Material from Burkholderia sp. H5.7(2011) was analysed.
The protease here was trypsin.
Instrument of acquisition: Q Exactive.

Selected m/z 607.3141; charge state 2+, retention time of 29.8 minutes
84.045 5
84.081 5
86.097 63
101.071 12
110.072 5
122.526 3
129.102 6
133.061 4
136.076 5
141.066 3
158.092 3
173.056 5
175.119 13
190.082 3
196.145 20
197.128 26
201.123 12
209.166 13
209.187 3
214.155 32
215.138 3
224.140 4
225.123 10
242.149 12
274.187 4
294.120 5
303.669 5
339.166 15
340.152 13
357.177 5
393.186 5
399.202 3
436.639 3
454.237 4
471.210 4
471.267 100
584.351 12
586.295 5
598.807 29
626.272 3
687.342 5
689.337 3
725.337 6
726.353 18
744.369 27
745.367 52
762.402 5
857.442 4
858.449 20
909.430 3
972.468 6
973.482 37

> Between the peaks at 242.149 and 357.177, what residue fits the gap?
The residue mass of aspartate (D) is 115.027, which matches the gap of 115.028.

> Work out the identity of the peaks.
y1 175.12, y4 471.27, y5 586.30, y6 687.34, y7 744.37, y8 857.44, y9 972.47, b2 242.15, b3 357.18, y1-17 158.09, y4-17 454.24, y7-18 726.35, b2-18 224.14, b2-17 225.12, b3-18 339.17, b3-17 340.15, a1 101.07, a2 214.16, imm Q-17 84.05, imm L/I 86.10

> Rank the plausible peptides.
QLDLGTDPQAR 0.99